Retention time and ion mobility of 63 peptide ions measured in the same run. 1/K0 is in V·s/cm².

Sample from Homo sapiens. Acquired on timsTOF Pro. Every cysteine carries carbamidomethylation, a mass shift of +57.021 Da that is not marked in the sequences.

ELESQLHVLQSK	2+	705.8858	42.6	1.033
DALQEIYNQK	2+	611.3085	48.1	0.928
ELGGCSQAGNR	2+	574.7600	13.3	0.891
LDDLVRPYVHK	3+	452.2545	37.4	0.767
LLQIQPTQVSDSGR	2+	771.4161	48.6	1.017
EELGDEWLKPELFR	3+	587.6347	77.6	0.880
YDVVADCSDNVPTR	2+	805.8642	40.9	1.023
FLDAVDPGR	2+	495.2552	44.8	0.846
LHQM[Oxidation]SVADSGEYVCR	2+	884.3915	30.0	1.090
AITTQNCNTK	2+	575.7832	4.8	0.886
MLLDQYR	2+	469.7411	44.9	0.836
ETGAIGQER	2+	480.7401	13.0	0.822
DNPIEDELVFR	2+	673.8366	75.4	0.945
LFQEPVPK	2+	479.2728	39.7	0.822
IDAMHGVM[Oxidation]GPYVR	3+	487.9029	42.2	0.814
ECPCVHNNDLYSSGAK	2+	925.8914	28.2	1.114
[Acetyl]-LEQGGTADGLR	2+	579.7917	40.9	0.906
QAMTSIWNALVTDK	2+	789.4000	81.4	1.047
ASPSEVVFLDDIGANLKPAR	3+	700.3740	78.3	0.975
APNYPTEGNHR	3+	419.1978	15.9	0.762
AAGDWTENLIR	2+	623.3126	58.8	0.941
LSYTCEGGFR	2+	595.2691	38.8	0.902
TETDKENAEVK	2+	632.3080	0.7	0.949
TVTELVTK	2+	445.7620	40.3	0.818
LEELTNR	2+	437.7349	23.6	0.799
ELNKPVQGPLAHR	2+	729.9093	24.9	1.010
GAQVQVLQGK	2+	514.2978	29.2	0.855
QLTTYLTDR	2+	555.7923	43.3	0.913
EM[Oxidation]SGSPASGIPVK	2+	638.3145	33.1	0.931
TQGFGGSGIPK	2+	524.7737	32.9	0.871
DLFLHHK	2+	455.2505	23.5	0.814
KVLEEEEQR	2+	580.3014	13.8	0.910
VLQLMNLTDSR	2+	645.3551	63.7	0.941
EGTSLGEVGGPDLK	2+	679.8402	45.7	0.998
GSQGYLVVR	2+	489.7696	36.0	0.864
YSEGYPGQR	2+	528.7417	21.8	0.857
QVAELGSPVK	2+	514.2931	34.4	0.855
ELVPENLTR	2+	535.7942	45.5	0.869
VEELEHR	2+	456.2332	8.0	0.806
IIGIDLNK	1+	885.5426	41.2	1.177
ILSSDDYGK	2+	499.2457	26.7	0.869
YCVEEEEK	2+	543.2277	21.5	0.894
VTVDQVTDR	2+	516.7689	29.6	0.850
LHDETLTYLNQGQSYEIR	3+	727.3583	56.1	0.910
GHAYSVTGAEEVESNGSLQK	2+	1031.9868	37.3	1.180
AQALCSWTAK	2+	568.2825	36.3	0.911
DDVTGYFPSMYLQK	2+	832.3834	76.5	1.052
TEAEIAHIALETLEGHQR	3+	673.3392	68.5	0.948
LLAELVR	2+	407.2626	48.9	0.788
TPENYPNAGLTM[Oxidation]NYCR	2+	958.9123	42.9	1.122
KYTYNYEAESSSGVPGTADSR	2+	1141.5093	37.4	1.237
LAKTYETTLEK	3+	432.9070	26.8	0.770
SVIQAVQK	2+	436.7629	25.9	0.799
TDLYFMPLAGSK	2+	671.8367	73.6	0.956
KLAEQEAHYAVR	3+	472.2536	21.4	0.831
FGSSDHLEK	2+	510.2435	16.5	0.880
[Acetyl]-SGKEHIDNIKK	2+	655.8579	32.3	0.968
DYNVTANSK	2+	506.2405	20.7	0.839
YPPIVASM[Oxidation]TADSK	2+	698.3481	38.3	1.006
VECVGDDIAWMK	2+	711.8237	60.6	0.996
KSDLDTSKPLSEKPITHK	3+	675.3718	23.3	0.954
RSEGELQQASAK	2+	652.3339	11.3	0.936
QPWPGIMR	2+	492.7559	50.9	0.830